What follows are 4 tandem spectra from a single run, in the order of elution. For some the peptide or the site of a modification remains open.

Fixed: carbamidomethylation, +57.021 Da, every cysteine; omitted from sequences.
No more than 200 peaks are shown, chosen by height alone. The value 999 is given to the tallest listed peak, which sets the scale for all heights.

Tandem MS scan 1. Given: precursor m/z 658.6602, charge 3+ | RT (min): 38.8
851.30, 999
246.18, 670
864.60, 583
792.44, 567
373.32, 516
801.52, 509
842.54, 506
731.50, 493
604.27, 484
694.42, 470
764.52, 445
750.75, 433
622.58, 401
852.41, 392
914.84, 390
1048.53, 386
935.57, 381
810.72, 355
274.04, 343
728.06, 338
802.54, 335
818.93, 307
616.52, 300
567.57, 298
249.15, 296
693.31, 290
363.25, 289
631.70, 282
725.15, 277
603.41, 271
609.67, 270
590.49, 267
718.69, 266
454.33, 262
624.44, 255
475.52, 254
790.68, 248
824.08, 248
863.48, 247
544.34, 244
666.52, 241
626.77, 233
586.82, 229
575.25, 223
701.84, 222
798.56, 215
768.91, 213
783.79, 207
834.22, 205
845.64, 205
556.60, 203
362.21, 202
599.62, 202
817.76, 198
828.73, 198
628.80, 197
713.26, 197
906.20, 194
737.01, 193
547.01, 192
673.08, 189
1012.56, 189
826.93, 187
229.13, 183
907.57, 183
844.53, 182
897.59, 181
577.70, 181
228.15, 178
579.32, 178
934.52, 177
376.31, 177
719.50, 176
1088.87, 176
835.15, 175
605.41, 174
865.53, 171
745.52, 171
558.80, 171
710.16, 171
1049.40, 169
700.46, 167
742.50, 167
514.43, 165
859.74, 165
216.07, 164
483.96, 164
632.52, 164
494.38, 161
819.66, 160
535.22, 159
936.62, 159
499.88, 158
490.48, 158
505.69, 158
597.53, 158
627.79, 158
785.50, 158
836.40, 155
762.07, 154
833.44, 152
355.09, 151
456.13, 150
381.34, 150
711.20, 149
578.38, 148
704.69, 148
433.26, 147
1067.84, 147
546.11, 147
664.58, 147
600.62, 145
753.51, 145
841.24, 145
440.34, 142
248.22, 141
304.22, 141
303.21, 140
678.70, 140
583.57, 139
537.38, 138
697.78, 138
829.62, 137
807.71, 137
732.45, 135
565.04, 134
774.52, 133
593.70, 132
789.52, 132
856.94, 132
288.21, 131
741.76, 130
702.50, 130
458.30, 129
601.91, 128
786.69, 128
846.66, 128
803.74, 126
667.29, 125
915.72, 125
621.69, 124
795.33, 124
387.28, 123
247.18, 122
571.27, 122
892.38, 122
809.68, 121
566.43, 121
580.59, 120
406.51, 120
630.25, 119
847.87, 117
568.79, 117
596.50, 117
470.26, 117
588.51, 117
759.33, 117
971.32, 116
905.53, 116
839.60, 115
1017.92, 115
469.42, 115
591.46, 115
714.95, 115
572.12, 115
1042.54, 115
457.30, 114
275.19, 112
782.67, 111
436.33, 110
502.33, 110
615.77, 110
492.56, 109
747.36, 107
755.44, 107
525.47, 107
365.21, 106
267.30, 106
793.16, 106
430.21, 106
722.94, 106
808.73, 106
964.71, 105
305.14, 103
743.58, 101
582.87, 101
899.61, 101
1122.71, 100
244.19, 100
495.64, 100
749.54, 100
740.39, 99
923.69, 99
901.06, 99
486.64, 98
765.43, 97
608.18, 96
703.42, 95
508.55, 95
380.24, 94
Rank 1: unassigned

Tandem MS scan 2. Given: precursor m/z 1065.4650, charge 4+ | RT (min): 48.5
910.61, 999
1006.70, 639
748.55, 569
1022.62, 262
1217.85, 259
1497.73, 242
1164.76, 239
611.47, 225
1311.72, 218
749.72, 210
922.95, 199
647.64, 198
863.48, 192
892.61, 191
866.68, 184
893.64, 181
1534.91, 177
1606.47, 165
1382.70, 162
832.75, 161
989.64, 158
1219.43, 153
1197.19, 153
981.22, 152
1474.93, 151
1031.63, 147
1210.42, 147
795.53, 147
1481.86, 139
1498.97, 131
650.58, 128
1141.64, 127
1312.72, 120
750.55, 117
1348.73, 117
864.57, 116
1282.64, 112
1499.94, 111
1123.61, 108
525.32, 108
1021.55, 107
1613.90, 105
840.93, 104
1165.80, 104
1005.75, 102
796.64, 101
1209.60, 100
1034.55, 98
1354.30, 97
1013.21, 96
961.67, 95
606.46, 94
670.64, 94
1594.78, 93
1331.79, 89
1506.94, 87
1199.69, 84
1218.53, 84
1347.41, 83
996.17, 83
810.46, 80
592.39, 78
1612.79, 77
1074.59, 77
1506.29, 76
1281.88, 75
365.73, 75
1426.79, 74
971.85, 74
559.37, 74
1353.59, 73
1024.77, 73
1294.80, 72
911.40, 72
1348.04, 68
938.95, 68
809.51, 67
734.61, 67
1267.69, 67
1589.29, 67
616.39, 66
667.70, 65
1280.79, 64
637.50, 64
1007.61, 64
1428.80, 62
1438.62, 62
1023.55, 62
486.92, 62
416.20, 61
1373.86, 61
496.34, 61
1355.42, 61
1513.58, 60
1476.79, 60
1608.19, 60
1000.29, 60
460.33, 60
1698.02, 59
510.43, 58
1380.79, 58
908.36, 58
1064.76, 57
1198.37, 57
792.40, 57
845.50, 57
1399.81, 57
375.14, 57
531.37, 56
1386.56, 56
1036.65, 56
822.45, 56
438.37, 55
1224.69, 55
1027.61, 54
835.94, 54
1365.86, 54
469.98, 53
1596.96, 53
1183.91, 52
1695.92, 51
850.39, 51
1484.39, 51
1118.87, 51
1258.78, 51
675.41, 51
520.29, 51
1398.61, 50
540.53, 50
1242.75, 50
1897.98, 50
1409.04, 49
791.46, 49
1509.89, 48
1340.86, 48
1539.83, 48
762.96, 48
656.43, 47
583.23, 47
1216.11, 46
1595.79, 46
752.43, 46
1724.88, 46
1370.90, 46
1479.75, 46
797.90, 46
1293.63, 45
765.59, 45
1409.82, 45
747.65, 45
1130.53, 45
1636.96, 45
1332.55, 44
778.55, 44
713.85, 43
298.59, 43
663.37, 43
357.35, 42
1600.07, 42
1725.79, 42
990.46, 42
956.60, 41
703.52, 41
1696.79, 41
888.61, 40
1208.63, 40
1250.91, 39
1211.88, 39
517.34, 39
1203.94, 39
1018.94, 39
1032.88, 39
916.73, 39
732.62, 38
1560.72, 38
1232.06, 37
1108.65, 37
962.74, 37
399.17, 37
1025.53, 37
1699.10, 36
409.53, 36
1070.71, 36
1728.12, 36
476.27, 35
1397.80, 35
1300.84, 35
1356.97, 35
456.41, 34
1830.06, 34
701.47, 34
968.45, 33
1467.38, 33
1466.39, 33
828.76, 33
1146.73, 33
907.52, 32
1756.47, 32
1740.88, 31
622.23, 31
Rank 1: no reliable match

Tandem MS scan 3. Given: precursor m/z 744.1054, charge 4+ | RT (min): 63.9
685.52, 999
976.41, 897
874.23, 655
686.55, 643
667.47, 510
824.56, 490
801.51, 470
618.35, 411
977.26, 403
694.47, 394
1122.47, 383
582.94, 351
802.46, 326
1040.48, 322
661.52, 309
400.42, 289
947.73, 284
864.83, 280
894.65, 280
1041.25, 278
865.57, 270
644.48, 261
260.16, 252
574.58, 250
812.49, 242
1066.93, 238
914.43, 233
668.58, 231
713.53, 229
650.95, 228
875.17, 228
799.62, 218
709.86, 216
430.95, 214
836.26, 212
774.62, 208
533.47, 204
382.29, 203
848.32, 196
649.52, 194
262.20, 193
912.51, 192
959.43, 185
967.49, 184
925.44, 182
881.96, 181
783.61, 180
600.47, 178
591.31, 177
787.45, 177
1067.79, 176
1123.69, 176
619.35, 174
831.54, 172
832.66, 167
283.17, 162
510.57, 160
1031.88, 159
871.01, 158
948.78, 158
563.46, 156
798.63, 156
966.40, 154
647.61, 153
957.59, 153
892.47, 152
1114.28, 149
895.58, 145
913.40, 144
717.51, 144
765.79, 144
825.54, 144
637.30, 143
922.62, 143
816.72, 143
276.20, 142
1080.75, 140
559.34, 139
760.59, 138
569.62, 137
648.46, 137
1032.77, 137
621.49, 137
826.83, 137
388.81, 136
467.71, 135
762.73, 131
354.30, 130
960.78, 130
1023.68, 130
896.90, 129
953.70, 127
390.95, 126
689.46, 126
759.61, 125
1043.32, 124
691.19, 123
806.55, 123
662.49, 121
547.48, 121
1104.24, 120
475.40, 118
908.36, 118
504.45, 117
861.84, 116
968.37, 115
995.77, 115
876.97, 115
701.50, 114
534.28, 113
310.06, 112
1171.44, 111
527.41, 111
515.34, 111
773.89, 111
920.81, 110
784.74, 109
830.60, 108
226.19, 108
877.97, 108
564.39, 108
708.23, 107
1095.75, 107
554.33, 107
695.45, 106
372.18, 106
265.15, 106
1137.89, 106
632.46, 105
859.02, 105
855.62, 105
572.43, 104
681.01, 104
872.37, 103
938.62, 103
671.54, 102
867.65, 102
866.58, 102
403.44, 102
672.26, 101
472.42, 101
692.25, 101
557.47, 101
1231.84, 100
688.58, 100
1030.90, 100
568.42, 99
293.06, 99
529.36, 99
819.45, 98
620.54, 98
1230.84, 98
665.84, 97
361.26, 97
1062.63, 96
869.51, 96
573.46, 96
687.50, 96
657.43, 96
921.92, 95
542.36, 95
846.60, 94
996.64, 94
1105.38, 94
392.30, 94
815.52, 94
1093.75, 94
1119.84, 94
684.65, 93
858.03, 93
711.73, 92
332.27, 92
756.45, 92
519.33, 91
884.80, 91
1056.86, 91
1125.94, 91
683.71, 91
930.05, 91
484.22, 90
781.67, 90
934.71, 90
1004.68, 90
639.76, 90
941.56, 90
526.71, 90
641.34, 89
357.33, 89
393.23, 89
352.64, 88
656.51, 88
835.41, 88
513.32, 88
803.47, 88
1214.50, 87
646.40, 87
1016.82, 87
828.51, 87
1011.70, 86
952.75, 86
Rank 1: GDKVM[Oxidation]AIYEGFTVQNEANKYQLSVSK plus a calcium ion in place of two protons (+37.947 Da), site not determined
Chance of being right: 90%
Fragment annotation: [(976.41, "y17 2+"), (874.23, "y15 2+"), (824.56, "y7"), (618.35, "b6"), (694.47, "y18 3+"), (1122.47, "y19 2+"), (1040.48, "y18 2+"), (661.52, "y6"), (400.42, "b4"), (947.73, "y16 2+"), (533.47, "y5"), (619.35, "b6 isotope"), (825.54, "y7 isotope"), (1023.68, "b9"), (662.49, "y6 isotope"), (1011.70, "b18 2+"), (952.75, "y8")]

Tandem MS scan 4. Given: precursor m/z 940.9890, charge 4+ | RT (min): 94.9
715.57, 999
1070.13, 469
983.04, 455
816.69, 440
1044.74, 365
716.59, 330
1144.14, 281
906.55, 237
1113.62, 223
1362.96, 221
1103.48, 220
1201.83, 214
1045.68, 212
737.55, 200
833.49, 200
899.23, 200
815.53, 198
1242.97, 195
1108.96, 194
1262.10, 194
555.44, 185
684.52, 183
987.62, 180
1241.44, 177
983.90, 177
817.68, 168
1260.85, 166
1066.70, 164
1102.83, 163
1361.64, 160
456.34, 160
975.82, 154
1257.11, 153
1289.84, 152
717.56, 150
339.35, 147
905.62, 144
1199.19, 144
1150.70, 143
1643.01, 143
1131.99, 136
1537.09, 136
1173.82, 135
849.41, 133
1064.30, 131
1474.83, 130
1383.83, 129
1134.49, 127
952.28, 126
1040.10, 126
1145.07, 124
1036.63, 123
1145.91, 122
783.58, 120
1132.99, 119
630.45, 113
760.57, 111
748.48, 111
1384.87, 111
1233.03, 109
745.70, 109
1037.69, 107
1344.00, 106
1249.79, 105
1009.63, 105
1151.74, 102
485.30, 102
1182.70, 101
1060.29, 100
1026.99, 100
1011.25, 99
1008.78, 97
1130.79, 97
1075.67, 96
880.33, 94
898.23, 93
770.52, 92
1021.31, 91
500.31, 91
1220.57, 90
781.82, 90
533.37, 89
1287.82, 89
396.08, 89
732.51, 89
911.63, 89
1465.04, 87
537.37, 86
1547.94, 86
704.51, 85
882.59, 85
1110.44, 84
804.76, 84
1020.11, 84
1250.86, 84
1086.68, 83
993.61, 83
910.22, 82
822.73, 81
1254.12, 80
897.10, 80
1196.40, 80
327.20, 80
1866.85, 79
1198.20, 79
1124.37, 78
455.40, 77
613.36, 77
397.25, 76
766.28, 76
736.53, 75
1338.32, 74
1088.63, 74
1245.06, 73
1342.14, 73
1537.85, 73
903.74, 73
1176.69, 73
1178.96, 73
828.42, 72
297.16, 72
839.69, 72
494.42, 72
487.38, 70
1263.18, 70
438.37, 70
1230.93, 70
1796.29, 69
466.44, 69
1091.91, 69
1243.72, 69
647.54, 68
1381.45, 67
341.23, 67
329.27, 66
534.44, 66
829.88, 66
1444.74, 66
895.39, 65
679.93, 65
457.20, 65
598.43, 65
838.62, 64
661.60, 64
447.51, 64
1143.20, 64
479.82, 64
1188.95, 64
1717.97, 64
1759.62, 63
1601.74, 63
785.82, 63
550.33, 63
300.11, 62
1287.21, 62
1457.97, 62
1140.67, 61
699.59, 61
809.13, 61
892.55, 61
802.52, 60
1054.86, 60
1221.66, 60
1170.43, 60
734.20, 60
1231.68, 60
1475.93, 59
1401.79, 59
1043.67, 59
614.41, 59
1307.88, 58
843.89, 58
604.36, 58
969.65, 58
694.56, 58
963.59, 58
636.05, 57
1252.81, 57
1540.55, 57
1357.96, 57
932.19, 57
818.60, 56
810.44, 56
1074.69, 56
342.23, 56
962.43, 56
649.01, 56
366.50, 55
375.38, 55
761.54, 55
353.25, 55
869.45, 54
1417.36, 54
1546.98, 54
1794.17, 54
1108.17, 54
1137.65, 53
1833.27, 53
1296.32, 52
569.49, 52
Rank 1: none found

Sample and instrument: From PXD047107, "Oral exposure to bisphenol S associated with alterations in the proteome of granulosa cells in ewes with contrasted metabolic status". Source organism: Ovis aries. Sample details: strain: Ile-de-France; material: granulosa cells from preovulatory follicles; fraction: gel band 1. The protease used was trypsin. Measurements were performed with LTQ Orbitrap Velos as the instrument. Low-resolution MS/MS; allow 0.5 m/z on fragment masses.